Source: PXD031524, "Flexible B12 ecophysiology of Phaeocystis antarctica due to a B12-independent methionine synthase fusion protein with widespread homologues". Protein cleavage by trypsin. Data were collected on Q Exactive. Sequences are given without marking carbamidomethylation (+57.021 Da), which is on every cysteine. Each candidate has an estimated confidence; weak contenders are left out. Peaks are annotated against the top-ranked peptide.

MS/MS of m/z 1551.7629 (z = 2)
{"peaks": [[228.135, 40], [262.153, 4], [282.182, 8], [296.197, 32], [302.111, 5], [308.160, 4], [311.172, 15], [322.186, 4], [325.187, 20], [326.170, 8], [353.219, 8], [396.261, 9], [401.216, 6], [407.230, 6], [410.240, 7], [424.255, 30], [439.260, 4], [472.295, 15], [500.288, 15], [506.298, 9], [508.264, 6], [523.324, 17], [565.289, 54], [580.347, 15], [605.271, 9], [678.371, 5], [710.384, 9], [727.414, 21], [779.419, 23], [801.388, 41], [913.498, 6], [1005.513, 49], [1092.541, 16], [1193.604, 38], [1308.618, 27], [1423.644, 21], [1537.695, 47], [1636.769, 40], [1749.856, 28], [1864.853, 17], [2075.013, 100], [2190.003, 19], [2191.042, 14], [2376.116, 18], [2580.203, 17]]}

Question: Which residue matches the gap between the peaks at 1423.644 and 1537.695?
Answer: The difference is 114.051, which corresponds to asparagine (N), residue mass 114.043.

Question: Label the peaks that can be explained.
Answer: 322.19 y2 +FR, 508.26 y3 +W, 565.29 y4 +G, 678.37 y5 +I, 779.42 y6 +T, 1005.51 y8 +PE, 1092.54 y9 +S, 1193.60 y10 +T, 1308.62 y11 +D, 1423.64 y12 +D, 1537.70 y13 +N, 1636.77 y14 +V, 1749.86 y15 +I, 1864.85 y16 +D, 2075.01 y18 +PL, 2190.00 y19 +D, 2376.12 y20 +W, 2580.20 y22 +GF, 228.14 b2 +LN, 325.19 b3 +P, 424.26 b4 +V, 523.32 b5 +V, 580.35 b6 +G, 727.41 b7 +F, 913.50 b8 +W, 308.16 b3-NH3, 407.23 b4-NH3, 506.30 b5-NH3, 710.38 b7-NH3, 396.26 a4, 296.20 int PVV, 302.11 int WD, 311.17 int NPV, 326.17 int DPL, 353.22 int PVVG, 410.24 int NPVV, 500.29 int PVVGF

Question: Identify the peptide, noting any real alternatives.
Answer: LNPVVGFWDPLDIVNDDTSPETIGWFR
Chance of being right: 99%